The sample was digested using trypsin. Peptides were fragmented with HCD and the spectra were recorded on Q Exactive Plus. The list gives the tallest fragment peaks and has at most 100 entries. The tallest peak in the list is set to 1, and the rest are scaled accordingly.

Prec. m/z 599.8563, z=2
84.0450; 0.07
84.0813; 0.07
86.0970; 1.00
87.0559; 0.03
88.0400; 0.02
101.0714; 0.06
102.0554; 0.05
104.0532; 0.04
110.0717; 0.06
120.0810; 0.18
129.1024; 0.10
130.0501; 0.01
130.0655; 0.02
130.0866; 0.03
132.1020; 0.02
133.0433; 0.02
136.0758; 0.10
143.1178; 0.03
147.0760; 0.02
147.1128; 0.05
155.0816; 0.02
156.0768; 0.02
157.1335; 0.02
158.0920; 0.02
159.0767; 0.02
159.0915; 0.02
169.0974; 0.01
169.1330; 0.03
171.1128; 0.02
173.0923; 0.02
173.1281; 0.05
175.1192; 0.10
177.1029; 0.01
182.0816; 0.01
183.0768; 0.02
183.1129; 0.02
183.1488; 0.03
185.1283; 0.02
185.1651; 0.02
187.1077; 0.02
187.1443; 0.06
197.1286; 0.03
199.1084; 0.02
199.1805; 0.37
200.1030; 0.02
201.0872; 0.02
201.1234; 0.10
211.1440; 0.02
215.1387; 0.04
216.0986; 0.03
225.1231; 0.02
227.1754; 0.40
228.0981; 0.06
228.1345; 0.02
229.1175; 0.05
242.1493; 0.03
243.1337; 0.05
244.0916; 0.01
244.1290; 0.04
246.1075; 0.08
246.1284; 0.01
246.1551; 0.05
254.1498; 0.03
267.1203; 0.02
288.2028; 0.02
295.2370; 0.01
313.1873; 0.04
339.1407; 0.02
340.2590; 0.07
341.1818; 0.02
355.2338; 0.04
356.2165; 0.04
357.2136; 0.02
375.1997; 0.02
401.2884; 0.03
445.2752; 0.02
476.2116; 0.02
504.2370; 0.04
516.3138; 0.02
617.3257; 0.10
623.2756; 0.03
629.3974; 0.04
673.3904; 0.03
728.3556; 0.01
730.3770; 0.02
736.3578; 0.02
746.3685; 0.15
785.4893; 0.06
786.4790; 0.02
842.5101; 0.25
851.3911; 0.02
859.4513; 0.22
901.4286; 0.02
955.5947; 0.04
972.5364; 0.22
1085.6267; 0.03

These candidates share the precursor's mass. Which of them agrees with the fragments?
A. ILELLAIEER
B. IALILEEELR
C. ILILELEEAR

Option C: ILILELEEAR.

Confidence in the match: 0.99
Peak identities:
imm. L/I	86.0970
b2+	227.1754
a2+	199.1805
y7+	859.4513
y8+	972.5364
y6+	746.3685
y1+	175.1192
y5+	617.3257
imm. E-H2O	84.0450
b3+	340.2590
y2+	246.1551
internal-LE	243.1337
imm. E	102.0554
internal-ILE	356.2165
internal-LE-CO	215.1387
y4+	504.2370
y9+	1085.6267
internal-EA	201.0872
y3+	375.1997
internal-EA-CO	173.0923
y1-NH3+	158.0920
internal-LE-H2O	225.1231
internal-EA-H2O	183.0768
y6-H2O+	728.3556